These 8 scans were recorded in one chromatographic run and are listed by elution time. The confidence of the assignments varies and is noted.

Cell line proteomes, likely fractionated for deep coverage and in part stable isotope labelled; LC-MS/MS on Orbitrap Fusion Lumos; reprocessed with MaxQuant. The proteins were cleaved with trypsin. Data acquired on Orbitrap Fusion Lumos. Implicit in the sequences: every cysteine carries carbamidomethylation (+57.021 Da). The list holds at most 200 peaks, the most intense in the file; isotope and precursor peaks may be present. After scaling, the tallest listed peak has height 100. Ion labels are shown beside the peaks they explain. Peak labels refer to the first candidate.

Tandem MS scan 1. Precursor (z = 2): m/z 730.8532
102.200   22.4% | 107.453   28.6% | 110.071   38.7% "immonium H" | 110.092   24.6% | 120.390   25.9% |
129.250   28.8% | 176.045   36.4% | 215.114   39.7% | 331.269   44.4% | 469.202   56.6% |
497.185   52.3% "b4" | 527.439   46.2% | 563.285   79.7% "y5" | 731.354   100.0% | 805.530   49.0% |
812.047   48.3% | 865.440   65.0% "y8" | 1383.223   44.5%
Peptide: MNNHVSSKPSTMK
Match confidence: 90%
Other possibilities: n/a
Mods: none
Theoretical neutral mass: 1459.6912 Da
Bond coverage: 3 of 12
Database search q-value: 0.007
Precursor neutral mass: 1459.692 Da

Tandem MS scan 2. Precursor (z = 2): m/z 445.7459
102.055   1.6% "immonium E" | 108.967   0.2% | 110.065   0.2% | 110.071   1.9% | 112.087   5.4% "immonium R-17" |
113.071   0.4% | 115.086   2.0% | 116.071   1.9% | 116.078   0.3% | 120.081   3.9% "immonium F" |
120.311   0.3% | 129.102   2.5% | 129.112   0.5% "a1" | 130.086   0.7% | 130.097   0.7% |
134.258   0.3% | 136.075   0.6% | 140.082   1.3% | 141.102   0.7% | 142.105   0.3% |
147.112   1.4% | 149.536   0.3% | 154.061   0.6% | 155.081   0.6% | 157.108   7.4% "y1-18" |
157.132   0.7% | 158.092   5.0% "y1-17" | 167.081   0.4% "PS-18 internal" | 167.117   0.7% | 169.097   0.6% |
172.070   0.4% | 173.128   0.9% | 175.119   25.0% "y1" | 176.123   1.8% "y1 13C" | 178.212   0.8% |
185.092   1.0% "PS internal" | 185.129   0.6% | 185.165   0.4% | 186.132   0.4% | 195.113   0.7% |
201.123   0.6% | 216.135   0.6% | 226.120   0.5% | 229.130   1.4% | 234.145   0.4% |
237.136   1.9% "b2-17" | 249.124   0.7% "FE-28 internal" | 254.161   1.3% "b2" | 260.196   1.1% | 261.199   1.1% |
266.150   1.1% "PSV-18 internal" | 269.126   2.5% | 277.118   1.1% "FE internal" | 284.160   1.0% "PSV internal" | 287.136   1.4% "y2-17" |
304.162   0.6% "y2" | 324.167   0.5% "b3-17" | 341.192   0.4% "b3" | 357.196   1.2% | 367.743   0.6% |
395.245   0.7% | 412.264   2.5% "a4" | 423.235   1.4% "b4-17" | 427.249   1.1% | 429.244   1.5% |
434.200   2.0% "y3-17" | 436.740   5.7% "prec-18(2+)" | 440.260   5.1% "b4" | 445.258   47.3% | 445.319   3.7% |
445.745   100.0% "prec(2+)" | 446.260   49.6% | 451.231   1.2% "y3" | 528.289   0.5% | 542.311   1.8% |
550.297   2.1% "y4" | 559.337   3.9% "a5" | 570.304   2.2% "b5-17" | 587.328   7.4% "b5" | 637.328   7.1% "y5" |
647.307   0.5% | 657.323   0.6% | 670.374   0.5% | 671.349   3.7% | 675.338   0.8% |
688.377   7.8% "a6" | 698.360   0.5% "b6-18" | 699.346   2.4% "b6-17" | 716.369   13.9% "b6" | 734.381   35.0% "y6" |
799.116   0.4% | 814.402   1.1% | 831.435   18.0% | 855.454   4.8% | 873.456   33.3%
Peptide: RPSVFER
Match confidence: 99%
Other possibilities: n/a
Mods: none
Theoretical neutral mass: 889.4770 Da
Bond coverage: 6 of 6
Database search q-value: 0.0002
Precursor neutral mass: 889.477 Da

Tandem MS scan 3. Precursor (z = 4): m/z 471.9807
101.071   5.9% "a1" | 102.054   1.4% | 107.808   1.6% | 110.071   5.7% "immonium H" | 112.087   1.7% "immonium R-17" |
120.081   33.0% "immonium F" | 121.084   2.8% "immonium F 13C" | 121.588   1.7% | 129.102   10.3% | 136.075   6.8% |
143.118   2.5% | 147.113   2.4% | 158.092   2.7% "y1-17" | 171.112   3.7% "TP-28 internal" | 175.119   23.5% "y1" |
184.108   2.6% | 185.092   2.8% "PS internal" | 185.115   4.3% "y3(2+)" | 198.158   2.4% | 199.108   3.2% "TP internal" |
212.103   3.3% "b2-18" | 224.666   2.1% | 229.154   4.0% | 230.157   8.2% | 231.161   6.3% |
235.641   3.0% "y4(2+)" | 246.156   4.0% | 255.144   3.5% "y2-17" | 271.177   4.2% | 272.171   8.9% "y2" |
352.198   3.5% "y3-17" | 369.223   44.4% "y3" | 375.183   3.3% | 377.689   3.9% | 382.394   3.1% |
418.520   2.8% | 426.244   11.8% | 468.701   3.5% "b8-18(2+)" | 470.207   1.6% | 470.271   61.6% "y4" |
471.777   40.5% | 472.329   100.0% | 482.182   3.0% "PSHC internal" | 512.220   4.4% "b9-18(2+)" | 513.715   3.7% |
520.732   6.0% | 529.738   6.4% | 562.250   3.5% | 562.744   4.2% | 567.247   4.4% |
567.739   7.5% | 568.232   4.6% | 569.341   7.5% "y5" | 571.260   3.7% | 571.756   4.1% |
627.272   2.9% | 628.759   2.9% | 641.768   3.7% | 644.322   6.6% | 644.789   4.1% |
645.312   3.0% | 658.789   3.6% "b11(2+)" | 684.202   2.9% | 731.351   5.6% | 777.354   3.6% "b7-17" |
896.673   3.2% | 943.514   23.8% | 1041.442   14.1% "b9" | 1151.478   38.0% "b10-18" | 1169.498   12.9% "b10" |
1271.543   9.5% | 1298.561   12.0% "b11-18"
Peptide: QTDKPSHCSQFVTPPR
Match confidence: 90%
Other possibilities: n/a
Mods: only the fixed ones
Theoretical neutral mass: 1883.8948 Da
Bond coverage: 7 of 15
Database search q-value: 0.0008
Precursor neutral mass: 1883.894 Da

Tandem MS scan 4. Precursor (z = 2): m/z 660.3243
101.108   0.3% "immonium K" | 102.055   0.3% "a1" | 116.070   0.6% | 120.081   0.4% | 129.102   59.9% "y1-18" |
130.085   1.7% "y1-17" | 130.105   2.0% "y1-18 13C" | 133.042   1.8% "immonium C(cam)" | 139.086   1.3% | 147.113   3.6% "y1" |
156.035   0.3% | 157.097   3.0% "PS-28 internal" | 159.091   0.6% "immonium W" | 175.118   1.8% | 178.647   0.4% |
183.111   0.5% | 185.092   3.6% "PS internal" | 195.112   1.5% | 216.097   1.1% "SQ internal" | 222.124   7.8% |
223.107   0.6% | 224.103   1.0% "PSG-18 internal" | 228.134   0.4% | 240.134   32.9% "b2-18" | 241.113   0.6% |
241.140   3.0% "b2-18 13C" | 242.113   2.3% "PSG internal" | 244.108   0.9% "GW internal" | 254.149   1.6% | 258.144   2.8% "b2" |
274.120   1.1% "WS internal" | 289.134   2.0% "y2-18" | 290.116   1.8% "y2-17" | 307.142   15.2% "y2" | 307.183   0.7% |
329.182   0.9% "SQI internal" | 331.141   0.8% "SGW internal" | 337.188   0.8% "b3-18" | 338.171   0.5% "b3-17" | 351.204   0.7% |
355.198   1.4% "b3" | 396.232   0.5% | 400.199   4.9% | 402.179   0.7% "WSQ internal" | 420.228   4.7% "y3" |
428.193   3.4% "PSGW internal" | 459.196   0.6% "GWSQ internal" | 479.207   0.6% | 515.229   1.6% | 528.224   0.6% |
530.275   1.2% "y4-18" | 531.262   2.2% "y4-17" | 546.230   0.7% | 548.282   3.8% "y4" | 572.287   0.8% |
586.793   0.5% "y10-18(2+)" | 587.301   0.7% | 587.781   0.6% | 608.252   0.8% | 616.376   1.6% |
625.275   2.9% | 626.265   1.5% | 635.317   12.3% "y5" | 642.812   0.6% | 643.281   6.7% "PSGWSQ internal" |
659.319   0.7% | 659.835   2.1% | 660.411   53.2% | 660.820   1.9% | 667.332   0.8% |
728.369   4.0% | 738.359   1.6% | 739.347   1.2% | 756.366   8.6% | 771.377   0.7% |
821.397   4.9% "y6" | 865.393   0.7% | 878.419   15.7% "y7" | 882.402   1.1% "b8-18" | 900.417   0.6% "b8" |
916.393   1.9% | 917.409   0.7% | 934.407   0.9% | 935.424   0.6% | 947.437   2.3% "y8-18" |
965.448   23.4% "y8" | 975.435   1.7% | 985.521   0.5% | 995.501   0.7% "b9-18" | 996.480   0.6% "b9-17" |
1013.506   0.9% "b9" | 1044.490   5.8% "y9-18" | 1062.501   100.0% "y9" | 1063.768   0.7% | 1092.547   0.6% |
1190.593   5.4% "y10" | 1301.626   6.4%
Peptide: EKPSGWSQICK
Match confidence: 99%
Other possibilities: n/a
Mods: only the fixed ones
Theoretical neutral mass: 1318.6340 Da
Bond coverage: 10 of 10
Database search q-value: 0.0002
Precursor neutral mass: 1318.634 Da

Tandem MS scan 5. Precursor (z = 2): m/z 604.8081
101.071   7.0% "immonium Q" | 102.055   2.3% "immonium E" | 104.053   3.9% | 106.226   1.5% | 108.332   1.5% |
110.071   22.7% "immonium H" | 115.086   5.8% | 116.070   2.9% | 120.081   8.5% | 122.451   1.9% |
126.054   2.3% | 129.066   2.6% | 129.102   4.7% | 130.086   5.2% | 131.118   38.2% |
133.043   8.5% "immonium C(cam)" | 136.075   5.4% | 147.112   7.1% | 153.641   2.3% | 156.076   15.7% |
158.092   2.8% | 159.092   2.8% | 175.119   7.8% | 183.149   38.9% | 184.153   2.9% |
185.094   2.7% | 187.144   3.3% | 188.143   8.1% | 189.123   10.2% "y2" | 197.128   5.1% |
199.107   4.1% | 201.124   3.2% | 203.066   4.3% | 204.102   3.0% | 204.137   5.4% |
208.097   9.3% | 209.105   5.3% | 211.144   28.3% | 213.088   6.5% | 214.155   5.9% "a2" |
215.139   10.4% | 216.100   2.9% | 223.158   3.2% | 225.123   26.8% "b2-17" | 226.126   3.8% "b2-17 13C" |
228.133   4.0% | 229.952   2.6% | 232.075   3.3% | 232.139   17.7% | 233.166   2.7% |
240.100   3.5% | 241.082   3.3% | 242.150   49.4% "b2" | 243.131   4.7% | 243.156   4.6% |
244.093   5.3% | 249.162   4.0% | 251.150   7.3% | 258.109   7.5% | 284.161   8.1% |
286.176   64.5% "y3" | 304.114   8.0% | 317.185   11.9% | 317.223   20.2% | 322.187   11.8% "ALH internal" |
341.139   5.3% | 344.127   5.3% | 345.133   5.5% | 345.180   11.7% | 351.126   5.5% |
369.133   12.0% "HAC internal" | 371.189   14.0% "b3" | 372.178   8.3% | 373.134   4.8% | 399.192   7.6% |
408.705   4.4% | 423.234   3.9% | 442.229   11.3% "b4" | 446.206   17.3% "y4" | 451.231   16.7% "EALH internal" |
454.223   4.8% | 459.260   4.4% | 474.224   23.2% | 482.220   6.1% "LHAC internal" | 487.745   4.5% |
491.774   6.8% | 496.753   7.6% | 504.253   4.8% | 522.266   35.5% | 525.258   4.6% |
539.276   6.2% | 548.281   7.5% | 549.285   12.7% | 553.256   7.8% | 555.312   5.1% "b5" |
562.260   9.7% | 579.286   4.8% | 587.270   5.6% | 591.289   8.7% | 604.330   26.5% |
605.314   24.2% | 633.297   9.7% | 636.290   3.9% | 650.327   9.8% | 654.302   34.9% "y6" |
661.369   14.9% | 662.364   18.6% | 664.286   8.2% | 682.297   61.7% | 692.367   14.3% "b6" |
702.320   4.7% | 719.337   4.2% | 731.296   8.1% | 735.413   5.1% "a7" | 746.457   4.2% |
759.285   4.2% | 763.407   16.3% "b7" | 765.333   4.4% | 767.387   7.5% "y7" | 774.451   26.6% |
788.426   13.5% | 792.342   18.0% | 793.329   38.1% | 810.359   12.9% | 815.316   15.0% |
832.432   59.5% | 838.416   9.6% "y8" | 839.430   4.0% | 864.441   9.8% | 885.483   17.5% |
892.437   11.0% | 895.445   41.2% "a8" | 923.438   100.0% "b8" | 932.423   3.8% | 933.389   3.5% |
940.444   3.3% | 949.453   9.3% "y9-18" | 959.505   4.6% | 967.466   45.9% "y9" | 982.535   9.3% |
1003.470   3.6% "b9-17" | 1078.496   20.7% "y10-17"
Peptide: IQEALHACPLG
Match confidence: 99%
Other possibilities: n/a
Mods: only the fixed ones
Theoretical neutral mass: 1207.6019 Da
Bond coverage: 8 of 10
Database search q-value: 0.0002
Precursor neutral mass: 1207.602 Da

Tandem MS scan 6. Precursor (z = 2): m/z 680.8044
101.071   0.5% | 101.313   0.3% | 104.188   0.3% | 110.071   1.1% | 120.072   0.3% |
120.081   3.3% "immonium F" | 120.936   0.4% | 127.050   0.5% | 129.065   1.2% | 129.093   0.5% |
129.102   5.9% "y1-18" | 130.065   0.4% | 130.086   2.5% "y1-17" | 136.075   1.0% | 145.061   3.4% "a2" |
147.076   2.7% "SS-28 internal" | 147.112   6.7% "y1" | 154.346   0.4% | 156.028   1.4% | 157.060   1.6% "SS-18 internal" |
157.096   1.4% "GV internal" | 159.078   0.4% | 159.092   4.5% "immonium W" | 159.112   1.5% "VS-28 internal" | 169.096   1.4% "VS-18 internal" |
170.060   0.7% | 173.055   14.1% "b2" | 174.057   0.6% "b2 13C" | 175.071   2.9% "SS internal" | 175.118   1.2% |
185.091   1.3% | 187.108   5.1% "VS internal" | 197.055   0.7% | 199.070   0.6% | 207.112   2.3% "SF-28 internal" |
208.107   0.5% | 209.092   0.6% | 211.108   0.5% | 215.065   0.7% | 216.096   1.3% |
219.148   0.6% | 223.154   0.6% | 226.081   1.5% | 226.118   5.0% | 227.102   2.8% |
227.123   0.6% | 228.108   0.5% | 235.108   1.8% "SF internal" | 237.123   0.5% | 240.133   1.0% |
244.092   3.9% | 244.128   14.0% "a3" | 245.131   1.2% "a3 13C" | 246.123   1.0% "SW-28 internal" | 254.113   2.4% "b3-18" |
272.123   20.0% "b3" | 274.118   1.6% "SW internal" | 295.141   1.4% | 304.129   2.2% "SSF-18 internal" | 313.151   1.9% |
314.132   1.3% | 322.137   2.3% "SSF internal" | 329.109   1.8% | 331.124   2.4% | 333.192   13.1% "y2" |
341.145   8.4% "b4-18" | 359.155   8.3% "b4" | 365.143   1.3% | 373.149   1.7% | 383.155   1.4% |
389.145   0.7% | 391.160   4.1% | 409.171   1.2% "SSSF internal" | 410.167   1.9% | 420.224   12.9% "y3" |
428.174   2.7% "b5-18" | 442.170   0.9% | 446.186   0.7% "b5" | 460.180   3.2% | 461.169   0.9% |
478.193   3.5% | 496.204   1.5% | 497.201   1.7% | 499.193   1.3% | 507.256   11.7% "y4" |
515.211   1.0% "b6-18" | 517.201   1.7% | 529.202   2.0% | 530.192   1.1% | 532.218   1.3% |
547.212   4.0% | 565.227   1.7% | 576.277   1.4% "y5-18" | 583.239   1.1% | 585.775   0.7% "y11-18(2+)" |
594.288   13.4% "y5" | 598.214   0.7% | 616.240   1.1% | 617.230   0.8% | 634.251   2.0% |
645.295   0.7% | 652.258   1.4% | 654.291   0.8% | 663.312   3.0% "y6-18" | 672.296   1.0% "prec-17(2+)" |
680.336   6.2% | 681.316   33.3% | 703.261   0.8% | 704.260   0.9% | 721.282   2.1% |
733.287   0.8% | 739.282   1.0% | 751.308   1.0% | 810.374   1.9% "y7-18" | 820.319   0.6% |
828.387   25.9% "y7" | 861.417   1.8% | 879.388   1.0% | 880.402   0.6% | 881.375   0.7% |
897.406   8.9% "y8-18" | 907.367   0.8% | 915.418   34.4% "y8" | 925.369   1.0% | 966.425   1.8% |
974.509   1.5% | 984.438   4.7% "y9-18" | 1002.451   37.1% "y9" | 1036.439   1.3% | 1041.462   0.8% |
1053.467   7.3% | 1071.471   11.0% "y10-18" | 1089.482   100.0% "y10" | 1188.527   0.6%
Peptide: DGVSSSFSSSSWK
Match confidence: 99%
Other possibilities: n/a
Mods: none
Theoretical neutral mass: 1359.5943 Da
Bond coverage: 10 of 12
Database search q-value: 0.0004
Precursor neutral mass: 1359.594 Da

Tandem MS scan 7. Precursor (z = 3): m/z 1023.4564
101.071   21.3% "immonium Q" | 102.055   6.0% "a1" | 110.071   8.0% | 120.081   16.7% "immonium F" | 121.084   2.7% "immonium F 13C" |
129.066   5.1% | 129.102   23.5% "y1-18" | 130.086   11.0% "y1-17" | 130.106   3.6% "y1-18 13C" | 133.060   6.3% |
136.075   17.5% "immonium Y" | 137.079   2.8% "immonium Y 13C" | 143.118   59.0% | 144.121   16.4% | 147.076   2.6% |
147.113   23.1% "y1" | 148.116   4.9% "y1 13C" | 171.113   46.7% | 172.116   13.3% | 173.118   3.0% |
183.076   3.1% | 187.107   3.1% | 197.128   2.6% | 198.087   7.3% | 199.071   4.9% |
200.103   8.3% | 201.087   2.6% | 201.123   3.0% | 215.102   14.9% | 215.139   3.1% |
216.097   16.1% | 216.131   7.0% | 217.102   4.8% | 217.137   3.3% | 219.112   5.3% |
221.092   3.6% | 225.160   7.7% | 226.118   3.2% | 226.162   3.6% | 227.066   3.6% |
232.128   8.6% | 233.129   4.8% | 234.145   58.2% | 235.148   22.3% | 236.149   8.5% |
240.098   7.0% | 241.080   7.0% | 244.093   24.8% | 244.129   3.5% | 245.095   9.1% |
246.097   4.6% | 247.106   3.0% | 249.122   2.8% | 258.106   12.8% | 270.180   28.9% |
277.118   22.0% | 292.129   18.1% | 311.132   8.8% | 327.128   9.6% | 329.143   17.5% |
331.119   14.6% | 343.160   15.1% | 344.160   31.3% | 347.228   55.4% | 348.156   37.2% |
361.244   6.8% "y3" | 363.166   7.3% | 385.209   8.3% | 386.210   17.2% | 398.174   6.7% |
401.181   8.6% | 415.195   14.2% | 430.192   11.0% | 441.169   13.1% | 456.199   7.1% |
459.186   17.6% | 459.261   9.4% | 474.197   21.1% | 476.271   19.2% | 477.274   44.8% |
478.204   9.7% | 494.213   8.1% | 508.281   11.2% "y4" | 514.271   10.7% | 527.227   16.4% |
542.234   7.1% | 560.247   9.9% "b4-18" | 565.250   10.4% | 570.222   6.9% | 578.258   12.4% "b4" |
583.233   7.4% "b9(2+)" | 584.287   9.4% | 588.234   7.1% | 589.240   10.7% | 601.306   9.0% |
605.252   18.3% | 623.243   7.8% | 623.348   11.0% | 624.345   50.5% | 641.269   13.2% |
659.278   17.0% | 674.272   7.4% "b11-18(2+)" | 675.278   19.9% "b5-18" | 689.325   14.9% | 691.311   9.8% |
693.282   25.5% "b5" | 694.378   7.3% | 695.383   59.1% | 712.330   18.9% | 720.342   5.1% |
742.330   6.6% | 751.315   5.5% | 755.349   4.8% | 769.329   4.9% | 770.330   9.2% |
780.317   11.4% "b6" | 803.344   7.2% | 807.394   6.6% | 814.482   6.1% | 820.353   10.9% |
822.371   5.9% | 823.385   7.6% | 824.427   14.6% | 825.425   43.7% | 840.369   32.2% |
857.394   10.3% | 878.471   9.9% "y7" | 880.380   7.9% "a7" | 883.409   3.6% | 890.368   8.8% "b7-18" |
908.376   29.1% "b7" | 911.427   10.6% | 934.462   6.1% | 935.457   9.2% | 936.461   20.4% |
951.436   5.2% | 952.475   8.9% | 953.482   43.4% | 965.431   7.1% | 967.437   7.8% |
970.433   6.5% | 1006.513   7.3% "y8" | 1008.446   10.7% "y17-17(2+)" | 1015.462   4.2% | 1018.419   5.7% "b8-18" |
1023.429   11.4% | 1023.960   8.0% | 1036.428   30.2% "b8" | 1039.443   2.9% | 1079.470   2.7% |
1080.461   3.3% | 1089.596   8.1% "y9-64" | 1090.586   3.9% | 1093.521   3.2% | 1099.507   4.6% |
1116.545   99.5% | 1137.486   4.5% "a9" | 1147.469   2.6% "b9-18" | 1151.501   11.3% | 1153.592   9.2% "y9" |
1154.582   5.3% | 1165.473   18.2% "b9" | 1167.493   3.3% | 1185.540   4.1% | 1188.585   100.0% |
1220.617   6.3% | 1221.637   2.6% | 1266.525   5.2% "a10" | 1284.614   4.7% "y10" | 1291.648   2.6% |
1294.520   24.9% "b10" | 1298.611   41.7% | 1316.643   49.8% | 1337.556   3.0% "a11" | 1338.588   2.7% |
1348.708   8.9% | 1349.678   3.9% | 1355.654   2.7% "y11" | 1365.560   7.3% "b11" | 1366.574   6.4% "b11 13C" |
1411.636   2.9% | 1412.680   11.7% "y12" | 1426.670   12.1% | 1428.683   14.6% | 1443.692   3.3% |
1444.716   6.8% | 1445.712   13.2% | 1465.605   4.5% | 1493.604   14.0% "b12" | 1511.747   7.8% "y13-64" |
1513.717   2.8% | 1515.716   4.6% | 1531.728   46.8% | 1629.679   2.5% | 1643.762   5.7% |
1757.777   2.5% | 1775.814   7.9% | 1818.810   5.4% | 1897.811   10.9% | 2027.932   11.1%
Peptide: ERYEDSQQEEAQYGAMFQEQLM[Oxidation]TLK
Match confidence: 99%
Other possibilities: n/a
Mods: oxidation on M22
Theoretical neutral mass: 3067.3539 Da
Bond coverage: 18 of 24
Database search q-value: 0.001
Precursor neutral mass: 3067.347 Da

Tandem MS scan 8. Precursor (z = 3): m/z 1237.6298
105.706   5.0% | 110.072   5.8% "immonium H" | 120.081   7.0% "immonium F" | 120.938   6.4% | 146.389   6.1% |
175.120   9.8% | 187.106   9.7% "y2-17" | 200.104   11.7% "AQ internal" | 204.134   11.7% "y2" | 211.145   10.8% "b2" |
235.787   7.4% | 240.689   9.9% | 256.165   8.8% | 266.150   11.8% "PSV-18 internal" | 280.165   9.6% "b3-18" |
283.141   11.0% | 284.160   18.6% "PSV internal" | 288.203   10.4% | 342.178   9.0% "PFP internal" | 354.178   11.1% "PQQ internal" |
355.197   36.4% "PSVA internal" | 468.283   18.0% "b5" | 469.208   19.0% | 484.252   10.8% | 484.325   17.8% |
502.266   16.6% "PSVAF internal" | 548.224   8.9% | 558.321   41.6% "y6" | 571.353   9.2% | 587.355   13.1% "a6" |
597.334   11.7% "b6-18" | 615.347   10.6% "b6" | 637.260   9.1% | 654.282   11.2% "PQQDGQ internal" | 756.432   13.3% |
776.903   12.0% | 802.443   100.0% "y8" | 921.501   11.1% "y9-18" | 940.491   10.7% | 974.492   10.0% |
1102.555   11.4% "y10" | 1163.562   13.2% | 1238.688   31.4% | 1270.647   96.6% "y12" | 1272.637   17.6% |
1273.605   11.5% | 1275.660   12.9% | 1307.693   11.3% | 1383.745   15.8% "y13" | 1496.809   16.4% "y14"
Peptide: LPSVAFPTAMM[Oxidation]PQQDGQVAQTILPAYHPFPASVGK
Match confidence: 45%
Other possibilities: LPSVAFPTAM[Oxidation]MPQQDGQVAQTILPAYHPFPASVGK (prob. 45%)
The site of the modification is ambiguous.
Precursor neutral mass: 3709.868 Da